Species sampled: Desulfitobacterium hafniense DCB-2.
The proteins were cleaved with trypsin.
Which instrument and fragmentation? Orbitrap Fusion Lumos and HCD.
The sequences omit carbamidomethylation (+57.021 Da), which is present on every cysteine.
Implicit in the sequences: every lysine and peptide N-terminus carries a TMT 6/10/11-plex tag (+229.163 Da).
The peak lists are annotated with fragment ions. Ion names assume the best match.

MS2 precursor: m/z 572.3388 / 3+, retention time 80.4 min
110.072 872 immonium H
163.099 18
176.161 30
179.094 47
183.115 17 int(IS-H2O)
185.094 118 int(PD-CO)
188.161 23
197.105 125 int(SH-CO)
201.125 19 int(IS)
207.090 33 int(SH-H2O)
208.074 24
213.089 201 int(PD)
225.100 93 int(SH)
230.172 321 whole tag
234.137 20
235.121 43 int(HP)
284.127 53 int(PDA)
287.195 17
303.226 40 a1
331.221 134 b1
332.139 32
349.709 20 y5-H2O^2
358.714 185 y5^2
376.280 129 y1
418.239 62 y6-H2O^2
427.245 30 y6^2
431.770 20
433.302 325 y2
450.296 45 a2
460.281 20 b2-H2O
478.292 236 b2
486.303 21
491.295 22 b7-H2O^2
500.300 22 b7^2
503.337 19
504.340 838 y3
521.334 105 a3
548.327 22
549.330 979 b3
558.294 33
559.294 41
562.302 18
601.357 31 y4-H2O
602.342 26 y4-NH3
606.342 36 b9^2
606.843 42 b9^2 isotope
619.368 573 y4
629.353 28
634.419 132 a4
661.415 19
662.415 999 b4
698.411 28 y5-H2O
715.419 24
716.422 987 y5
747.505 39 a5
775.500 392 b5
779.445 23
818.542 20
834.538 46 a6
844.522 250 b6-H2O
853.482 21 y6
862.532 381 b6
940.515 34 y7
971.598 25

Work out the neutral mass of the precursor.
From (m/z − 1.00728) × 3 we get 1713.995 Da.

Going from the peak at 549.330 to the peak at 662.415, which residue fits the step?
Delta = 113.085; match: leucine or isoleucine (L/I) (residue mass 113.084).

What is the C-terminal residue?
K (lysine).

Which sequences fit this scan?
#1 TFAIISHPDAGK (confidence 99%)

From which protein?
Peptide chain release factor 3 (prfC, B8G1M0), residues 14 to 25.

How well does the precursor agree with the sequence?
The computed m/z is 572.3346; the error is therefore +7.4 ppm.

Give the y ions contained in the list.
y1, y2, y3, y4, y5, y6 and y7.

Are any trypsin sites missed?
The peptide contains none.